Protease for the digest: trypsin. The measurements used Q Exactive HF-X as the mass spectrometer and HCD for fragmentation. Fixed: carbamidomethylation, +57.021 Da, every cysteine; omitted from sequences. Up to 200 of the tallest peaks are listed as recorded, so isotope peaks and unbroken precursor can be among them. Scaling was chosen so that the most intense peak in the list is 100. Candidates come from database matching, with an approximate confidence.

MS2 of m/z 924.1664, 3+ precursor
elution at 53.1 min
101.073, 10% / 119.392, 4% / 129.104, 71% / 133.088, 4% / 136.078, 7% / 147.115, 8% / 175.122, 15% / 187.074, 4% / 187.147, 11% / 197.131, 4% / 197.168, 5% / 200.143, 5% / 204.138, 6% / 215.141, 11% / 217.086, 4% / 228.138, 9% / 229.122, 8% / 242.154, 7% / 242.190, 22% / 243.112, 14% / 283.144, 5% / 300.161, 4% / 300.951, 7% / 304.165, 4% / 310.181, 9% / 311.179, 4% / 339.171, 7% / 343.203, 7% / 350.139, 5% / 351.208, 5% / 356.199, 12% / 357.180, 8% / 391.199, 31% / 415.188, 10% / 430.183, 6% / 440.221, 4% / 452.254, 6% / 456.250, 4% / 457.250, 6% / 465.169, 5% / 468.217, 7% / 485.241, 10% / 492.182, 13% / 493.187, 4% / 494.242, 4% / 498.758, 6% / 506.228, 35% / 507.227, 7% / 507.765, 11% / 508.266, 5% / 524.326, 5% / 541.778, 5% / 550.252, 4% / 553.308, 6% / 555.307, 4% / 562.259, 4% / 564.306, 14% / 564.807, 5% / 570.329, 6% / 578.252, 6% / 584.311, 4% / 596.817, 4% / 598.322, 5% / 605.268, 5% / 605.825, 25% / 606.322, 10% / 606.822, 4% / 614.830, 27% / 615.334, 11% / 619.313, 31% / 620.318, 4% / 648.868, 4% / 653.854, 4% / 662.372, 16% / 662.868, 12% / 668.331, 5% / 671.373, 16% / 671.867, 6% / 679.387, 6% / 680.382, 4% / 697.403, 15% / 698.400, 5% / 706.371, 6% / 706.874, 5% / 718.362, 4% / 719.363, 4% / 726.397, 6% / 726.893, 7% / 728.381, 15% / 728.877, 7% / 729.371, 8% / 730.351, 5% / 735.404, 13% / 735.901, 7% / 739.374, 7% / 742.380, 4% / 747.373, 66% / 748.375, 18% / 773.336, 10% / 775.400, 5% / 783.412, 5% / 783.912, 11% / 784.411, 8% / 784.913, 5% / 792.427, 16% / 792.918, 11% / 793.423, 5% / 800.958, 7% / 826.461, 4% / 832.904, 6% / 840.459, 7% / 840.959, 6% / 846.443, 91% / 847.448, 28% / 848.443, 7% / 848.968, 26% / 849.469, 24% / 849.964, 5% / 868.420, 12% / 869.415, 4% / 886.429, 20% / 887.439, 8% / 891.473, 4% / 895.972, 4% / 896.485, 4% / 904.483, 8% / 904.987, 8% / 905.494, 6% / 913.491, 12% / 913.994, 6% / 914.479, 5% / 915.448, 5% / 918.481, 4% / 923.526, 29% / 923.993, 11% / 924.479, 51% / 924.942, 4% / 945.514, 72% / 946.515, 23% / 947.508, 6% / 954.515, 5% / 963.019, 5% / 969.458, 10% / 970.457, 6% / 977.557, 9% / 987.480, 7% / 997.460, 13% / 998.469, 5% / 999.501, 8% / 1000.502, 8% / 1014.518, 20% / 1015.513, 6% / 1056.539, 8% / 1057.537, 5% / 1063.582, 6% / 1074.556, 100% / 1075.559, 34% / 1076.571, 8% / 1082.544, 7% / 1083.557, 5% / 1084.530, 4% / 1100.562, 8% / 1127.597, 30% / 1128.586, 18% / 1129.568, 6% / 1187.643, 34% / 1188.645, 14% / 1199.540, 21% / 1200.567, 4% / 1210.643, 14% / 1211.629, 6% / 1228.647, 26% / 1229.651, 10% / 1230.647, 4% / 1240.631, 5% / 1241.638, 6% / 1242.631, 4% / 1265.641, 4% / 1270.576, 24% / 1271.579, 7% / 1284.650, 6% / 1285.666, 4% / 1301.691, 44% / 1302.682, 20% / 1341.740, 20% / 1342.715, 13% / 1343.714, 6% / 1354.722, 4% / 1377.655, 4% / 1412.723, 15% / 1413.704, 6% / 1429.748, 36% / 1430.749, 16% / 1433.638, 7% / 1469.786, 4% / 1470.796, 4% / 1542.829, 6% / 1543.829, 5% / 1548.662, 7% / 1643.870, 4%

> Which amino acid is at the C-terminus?
Arginine, R.

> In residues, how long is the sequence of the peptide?
Residues: 25.

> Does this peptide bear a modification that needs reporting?
Reportable modification: yes; oxidation on M6.

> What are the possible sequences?
1. KLPGQM(ox)GGTQITIQNLEVVQIDSER, probability 0.98

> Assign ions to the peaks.
101.073 is imm. Q, 175.122 is y1, 187.147 is IT-CO internal, 197.131 is IT-H2O internal, 200.143 is NL-CO internal, 215.141 is IT internal, 217.086 is SE internal, 228.138 is NL internal, 229.122 is EV internal, 242.154 is QI internal, 242.190 is b2, 243.112 is QN internal, 283.144 is PGQ internal, 304.165 is y2, 339.171 is NLE-H2O internal, 343.203 is TQI internal, 356.199 is IQN internal, 357.180 is NLE internal, 391.199 is y3, 430.183 is PGQM(ox) internal, 456.250 is NLEV internal, 457.250 is TIQN internal, 485.241 is QNLE internal, 498.758 is b10-H2O++, 506.228 is y4, 507.227 is y4 isotope, 507.765 is b10++, 508.266 is b10++ isotope, 524.326 is b5, 564.306 is b11++, 564.807 is b11++ isotope, 605.825 is b12-H2O++, 606.322 is b12-H2O++ isotope, 606.822 is b12-H2O++ 2nd isotope, 614.830 is b12++, 615.334 is b12++ isotope, 619.313 is y5, 620.318 is y5 isotope, 662.372 is b13-H2O++, 671.373 is b13++, 706.371 is y12-H2O++, 706.874 is y12-H2O++ isotope, 726.397 is b14-H2O++, 726.893 is b14-NH3++, 728.381 is b7, 730.351 is y6-NH3, 735.404 is b14++, 735.901 is b14++ isotope, 747.373 is y6, 748.375 is y6 isotope, 783.912 is b15-NH3++, 784.411 is b15-NH3++ isotope, 784.913 is b15-NH3++ 2nd isotope, 792.427 is b15++, 840.459 is b16-NH3++, 840.959 is b16-NH3++ isotope, 846.443 is y7, 847.448 is y7 isotope, 848.968 is b16++, 849.469 is b16++ isotope, 849.964 is b16++ 2nd isotope, 904.483 is b17-H2O++, 904.987 is b17-H2O++ isotope, 905.494 is b17-H2O++ 2nd isotope, 913.491 is b17++, 913.994 is b17++ isotope, 918.481 is p-NH3+++, 945.514 is y8, 946.515 is y8 isotope, 954.515 is b18-NH3++, 963.019 is b18++, 1014.518 is b10, 1015.513 is b10 isotope, 1056.539 is y9-H2O, 1057.537 is y9-H2O isotope, 1074.556 is y9, 1075.559 is y9 isotope, 1076.571 is y9 2nd isotope, 1127.597 is b11, 1187.643 is y10, 1188.645 is y10 isotope, 1210.643 is b12-H2O, 1211.629 is b12-NH3, 1228.647 is b12, 1229.651 is b12 isotope, 1230.647 is b12 2nd isotope, 1284.650 is y11-NH3, 1301.691 is y11, 1341.740 is b13, 1412.723 is y12-NH3, 1429.748 is y12, 1430.749 is y12 isotope, 1469.786 is b14, 1470.796 is b14 isotope, 1542.829 is y13, 1543.829 is y13 isotope, 1643.870 is y14

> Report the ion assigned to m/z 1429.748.
The signal at m/z 1429.748 corresponds to y12, namely the last 12 residues (QNLEVVQIDSER), charge 1+.